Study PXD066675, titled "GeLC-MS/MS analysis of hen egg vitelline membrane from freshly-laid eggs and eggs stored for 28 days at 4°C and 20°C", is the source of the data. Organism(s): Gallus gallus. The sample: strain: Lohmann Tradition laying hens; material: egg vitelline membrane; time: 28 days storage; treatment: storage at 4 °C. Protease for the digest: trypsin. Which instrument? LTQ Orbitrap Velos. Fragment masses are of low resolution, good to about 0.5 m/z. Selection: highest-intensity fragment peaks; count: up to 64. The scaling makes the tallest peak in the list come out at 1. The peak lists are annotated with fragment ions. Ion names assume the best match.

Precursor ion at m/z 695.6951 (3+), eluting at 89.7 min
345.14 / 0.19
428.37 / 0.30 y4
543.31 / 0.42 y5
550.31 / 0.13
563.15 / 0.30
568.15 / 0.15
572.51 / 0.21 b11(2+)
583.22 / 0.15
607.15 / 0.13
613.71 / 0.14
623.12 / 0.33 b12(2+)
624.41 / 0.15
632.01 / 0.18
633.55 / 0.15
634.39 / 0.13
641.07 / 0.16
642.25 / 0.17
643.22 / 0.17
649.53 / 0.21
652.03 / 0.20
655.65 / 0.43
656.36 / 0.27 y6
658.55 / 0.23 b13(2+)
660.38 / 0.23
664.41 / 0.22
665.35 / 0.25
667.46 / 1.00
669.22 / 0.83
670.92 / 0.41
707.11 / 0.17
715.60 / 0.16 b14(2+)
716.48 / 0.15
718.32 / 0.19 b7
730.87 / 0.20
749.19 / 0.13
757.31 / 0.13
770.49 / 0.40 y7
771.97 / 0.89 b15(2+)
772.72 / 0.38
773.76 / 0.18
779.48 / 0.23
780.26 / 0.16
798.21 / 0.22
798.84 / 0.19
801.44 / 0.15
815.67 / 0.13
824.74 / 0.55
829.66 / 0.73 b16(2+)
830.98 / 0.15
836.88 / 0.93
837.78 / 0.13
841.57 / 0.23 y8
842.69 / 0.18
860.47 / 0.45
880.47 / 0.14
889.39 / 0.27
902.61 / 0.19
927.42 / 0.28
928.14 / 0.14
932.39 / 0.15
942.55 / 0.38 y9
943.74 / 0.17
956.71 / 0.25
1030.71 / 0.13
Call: KAC(+57.02)ADATLAQITANIDPVGR (0.99)
Elemental formula: C87H149N27O30S; Cleavages seen: 7 of 19; Neutral mass: 2084.063 Da